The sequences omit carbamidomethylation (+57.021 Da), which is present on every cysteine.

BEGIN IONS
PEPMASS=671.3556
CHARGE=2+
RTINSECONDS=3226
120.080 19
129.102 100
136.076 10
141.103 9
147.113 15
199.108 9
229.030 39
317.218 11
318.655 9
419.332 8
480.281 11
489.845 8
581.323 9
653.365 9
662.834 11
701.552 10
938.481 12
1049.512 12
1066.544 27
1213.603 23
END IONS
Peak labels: 147.113 [y1] | 317.218 [y3] | 480.281 [y4] | 581.323 [y5] | 938.481 [y8] | 1066.544 [y9] | 1213.603 [y10] | 129.102 [y1-H2O] | 1049.512 [y9-NH3] | 662.834 [parent-NH3++] | 120.080 [imm. F] | 136.076 [imm. Y]
Best hit: KFQDEITYGLK
Confidence: 99%
Modified residues: none
Elemental formula: C62H96N14O19
Theoretical neutral mass: 1340.6976 Da
Error: -0.7 ppm
Matched intensity: 72%
Cleavages seen: 7 of 10
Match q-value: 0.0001
Species: Homo sapiens
Stretches of unproven order: D4-I6, G9-L10

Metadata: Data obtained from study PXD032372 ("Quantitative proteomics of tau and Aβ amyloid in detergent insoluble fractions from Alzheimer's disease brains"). The sample was sourced from Homo sapiens. Recorded for this sample: material: frontal cortex; clinical group: Alzheimer's disease. The digesting enzyme was Lys-N. The instrument in this experiment was Orbitrap Eclipse; ions were fragmented by HCD.